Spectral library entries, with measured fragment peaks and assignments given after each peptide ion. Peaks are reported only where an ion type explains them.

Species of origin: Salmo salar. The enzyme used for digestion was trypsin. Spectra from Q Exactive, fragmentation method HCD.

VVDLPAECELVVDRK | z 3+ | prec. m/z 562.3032
129.102 117 y_1-H2O
141.102 318 internal PA-CO
169.097 369 internal PA
171.149 999 a_2
199.144 336 b_2
201.087 38 internal AE
201.123 367 internal DL-CO
215.103 63 internal VD
229.119 62 internal DL
233.059 43 internal EC
298.140 327 internal PAE
303.214 363 y_2
314.171 482 b_3
326.174 39 internal DLP
401.150 101 internal PAEC
418.242 114 y_3
517.309 306 y_4
530.192 145 internal PAECE
581.297 55 y_10 2+
616.376 356 y_5
620.817 40 y_11-H2O 2+
629.827 648 y_11 2+
643.279 62 internal PAECEL
686.369 59 y_12 2+
686.873 60 y_12 2+ 13C
729.460 310 y_6
858.503 151 y_7
961.514 343 y_8
1090.554 441 y_9
1161.593 367 y_10
1258.651 290 y_11
Reliability: firm

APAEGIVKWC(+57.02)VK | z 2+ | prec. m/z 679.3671
129.103 434 y_1-H2O
130.087 137 y_1-NH3
141.102 909 a_2
147.113 260 y_1
159.092 104 imm W
169.097 999 b_2
201.087 93 internal AE
222.124 123 b_3-H2O
228.171 50 y_2-H2O
232.112 28 internal C(+57.02)V-CO
240.134 277 b_3
246.181 168 y_2
258.109 99 internal AEG
260.106 31 internal C(+57.02)V
298.140 338 internal PAE
300.155 28 internal EGI
341.182 109 a_4
347.118 91 internal WC(+57.02)
355.162 221 internal PAEG
369.176 149 b_4
371.192 33 internal AEGI
398.204 44 a_5
406.214 243 y_3
426.199 49 b_5
446.188 29 internal WC(+57.02)V
468.247 139 internal PAEGI
495.284 79 y_8 2+
511.289 135 a_6
521.275 25 b_6-H2O
539.282 83 b_6
550.798 32 y_9-H2O 2+
556.782 26 b_10 2+
559.810 68 y_9 2+
567.313 45 internal PAEGIV
574.283 93 y_4-H2O
592.288 438 y_4
595.325 142 y_10 2+
635.342 28 y_11-NH3 2+
638.351 39 b_7
643.850 456 y_11 2+
720.388 255 y_5
819.456 355 y_6
932.543 87 y_7
952.521 30 b_9
989.557 348 y_8
1100.588 49 y_9-H2O
1189.636 240 y_10
Reliability: firm

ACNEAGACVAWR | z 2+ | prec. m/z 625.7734
87.056 334 imm N
102.056 103 imm E
112.088 35 imm R-NH3
143.118 83 internal VA-CO
147.058 129 a_2
159.092 183 imm W
171.113 49 internal VA
175.054 183 b_2
175.119 312 y_1
201.087 30 internal EA
216.097 93 internal NE-CO
218.059 123 internal CN
226.082 174 internal NE-H2O
244.094 276 internal NE
258.124 77 internal AW
289.097 149 b_3
297.120 91 internal NEA-H2O
315.129 89 internal NEA
344.171 103 y_2-NH3
347.101 81 internal CNE
401.112 110 b_4-NH3
415.207 43 y_3-NH3
418.139 117 b_4
432.234 98 y_3
531.301 95 y_4
634.315 252 y_5
705.349 188 y_6
762.371 999 y_7
833.407 661 y_8
962.448 142 y_9
Reliability: firm